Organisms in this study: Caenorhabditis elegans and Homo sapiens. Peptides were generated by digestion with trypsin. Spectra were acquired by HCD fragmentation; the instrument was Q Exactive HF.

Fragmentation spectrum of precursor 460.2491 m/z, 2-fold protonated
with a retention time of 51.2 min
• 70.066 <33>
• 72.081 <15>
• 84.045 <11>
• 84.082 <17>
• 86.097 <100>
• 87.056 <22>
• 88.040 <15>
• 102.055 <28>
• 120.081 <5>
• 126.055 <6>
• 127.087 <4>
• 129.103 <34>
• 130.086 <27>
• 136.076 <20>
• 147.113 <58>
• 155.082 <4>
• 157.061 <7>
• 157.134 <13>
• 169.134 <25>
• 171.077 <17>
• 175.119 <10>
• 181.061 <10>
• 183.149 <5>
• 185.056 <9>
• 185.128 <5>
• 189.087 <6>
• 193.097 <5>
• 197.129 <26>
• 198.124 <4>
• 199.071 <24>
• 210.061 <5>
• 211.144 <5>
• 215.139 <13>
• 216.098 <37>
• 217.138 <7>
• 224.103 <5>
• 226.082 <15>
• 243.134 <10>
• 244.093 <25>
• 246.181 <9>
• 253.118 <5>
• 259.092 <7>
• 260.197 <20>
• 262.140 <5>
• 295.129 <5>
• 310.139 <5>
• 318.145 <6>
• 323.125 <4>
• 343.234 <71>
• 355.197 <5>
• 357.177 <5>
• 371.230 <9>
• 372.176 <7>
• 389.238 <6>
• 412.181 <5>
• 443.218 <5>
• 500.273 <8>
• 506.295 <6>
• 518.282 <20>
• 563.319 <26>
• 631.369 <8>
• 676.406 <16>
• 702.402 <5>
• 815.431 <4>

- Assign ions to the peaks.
  147.113 [y1 +K], 246.181 [y2 +V], 343.234 [y3 +P], 506.295 [y4 +Y], 563.319 [y5 +G], 676.406 [y6 +L], 244.093 [b2 +NE], 357.177 [b3 +L], 129.103 [y1-H2O], 130.086 [y1-NH3], 226.082 [b2-H2O], 87.056 [a1], 216.098 [a2], 169.134 [internal-PV-CO], 197.129 [internal-PV], 215.139 [internal-EL-CO], 243.134 [internal-EL], 318.145 [internal-GYP], 70.066 [imm(P)], 72.081 [imm(V)], 84.045 [imm(E-H2O)], 84.082 [imm(K-NH3)], 86.097 [imm(L/I)], 102.055 [imm(E)], 136.076 [imm(Y)]

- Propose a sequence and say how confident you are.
  NELGYPVK, near certain

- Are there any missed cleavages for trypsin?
  No missed cleavages.

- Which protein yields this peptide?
  ER membrane protein complex subunit 1 (emc-1, H2L0C0, Caenorhabditis elegans), residues 573 to 580.

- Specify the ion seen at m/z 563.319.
  The ion at m/z 563.319 is y5, corresponding to the last 5 residues (GYPVK), charge 1+.

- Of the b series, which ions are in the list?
  b2 and b3.